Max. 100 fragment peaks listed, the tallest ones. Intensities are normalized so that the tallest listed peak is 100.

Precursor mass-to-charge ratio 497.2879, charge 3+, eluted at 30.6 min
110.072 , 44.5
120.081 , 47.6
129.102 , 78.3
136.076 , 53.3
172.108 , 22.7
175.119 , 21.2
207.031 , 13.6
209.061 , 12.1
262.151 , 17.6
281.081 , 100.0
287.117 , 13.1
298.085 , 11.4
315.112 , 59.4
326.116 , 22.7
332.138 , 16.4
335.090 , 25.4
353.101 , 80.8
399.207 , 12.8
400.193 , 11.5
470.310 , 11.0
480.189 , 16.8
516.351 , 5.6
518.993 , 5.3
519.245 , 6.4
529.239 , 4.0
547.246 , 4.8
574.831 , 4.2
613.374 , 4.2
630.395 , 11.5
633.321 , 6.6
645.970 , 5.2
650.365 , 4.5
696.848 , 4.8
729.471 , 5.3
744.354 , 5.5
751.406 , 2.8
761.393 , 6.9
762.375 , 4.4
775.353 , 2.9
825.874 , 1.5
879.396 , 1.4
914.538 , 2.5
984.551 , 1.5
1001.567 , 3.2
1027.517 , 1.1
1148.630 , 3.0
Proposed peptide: KNVFSGQVNIKQK
P(correct): 90%
Modifications: none
Molecular formula: C66H112N20O19
Cleavages seen: 6 of 12
Protein: Anillin (Anln, Q8K298)
Residues: 702-714
Protein's organism: Mus musculus
Neutral mass: 1488.842 Da
Labelled peaks: 120.081 is Imm-F; 129.102 is y(1)-H2O; 516.351 is y(4); 574.831 is y(10)^2; 613.374 is y(5)-NH3; 630.395 is y(5); 729.471 is y(6); 744.354 is b(7)-NH3; 761.393 is b(7); 914.538 is y(8); 984.551 is y(9)-NH3; 1001.567 is y(9); 1148.630 is y(10)

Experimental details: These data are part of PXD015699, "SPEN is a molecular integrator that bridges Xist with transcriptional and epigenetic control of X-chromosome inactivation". The biological source of the sample is Mus musculus. Sample conditions: material: nuclear extract; extract: GFP-trap immunoprecipitate. Proteins were subjected to digestion with trypsin. The measurements used Q Exactive HF-X as the mass spectrometer and HCD for fragmentation.